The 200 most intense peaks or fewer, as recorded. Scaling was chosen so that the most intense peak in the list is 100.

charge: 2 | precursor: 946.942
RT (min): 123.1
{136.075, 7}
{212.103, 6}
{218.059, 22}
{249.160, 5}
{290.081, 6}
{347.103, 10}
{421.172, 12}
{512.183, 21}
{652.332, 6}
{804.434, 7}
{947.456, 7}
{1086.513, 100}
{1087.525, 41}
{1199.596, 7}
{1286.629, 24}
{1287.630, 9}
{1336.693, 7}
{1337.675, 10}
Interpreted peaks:
y5: 652.332
y9: 1086.513
y10 +I: 1199.596
y11 +S: 1286.629
b2 +GC[Carbamidomethyl]: 218.059
b3 +E: 347.103
internal C[Carbamidomethyl]E: 290.081
immonium Y: 136.075
y9 iso1: 1087.525
y11 iso1: 1287.630
Plausible peptides:
* GC[Carbamidomethyl]EFLSIPSSYYDNLK [90%]
Mods: carbamidomethylation on C2; Monoisotopic mass: 1891.8662 Da; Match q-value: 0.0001; Neutral mass: 1891.869 Da; Stretches of unproven order: G1-C2, F4-L5, P8-Y11, Y12-K16

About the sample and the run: The sample is from Caenorhabditis elegans. Sample conditions: material: whole animals, neuronal proteins labelled by TurboID; genotype: pkc-1(nj3) loss of function; pan-neuronal TurboID; time: young adult; extract: streptavidin-enriched proteins, total peptides. Peptides were generated by digestion with trypsin. These are HCD spectra acquired on Q Exactive HF.